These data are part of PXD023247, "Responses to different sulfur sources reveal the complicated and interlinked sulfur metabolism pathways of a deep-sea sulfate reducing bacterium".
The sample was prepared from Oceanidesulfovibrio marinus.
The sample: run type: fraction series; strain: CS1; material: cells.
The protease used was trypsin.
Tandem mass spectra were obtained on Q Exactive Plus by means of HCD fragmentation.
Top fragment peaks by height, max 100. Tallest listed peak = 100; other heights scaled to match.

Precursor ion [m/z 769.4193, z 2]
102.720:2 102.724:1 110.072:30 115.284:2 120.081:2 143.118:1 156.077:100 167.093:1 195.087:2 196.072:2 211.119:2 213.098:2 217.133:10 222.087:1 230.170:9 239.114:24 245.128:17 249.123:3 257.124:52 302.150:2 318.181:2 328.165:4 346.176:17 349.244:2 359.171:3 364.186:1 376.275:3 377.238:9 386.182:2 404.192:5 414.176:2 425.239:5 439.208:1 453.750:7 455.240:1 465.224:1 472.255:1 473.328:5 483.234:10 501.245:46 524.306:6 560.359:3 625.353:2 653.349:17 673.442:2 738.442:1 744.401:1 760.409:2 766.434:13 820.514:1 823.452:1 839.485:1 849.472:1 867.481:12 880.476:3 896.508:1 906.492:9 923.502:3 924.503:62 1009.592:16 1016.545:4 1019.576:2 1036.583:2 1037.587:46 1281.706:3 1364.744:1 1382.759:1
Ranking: {"[TMT6plex]-FFELTGIPFTH": "99%"}
Mods: a TMT 6/10/11-plex tag on the N-terminus
Theoretical neutral mass: 1536.8180 Da
Intensity explained: 89%
Organism: Oceanidesulfovibrio marinus
Precursor neutral mass: 1536.824 Da
Matched peaks: 156.077 y1; 924.503 b6; 257.124 y2; 1037.587 b7; 501.245 y4; 110.072 imm. H; 239.114 y2-H2O; 653.349 b3; 346.176 internal PFT; 245.128 internal PF; 1009.592 a7; 766.434 b4; 867.481 b5; 217.133 internal PF-CO; 483.234 y4-H2O; 906.492 b6-H2O; 230.170 intact tag; 377.238 b1; 524.306 b2; 404.192 y3; 328.165 internal PFT-H2O; 1281.706 b9; 249.123 internal FT; 760.409 parent-H2O²⁺; 349.244 a1; 120.081 imm. F; 625.353 a3; 1019.576 b7-H2O; 386.182 y3-H2O; 849.472 b5-H2O; 738.442 a4; 896.508 a6; 1382.759 b10; 839.485 a5; 1364.744 b10-H2O